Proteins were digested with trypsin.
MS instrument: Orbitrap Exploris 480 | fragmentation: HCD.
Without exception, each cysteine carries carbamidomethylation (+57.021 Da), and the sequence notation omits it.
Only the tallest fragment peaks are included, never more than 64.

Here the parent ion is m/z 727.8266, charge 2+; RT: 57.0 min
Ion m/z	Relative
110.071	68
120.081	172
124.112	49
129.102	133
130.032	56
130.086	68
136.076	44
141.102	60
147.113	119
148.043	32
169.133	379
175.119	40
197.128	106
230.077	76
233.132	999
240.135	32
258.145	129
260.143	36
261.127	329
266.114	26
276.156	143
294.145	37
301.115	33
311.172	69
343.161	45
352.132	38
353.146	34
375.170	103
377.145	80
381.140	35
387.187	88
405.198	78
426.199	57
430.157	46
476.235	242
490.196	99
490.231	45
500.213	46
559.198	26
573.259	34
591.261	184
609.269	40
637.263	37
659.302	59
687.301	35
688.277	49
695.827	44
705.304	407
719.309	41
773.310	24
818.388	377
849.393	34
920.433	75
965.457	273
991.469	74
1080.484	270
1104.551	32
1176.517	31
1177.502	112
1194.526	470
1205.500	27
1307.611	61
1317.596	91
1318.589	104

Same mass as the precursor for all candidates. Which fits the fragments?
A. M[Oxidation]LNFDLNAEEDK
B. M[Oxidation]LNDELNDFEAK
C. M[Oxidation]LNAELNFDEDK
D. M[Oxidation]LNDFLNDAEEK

The answer is D, M[Oxidation]LNDFLNDAEEK.

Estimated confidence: 0.99
Peak labels: 147.113 is y1, 276.156 is y2, 405.198 is y3, 476.235 is y4, 591.261 is y5, 705.304 is y6, 818.388 is y7, 965.457 is y8, 1080.484 is y9, 1194.526 is y10, 1307.611 is y11, 261.127 is b2, 375.170 is b3, 490.196 is b4, 637.263 is b5, 129.102 is y1-H2O, 130.086 is y1-NH3, 258.145 is y2-H2O, 387.187 is y3-H2O, 687.301 is y6-H2O, 688.277 is y6-NH3, 1176.517 is y10-H2O, 1177.502 is y10-NH3, 197.128 is b2-CH4SO, 311.172 is b3-CH4SO, 426.199 is b4-CH4SO, 233.132 is a2, 609.269 is a5, 695.827 is p-CH4SO++, 719.309 is p-NH3++, 230.077 is internal ND, 301.115 is internal NDA, 343.161 is internal LND, 377.145 is internal NDF, 430.157 is internal NDAE, 490.231 is internal LNDF, 120.081 is imm. F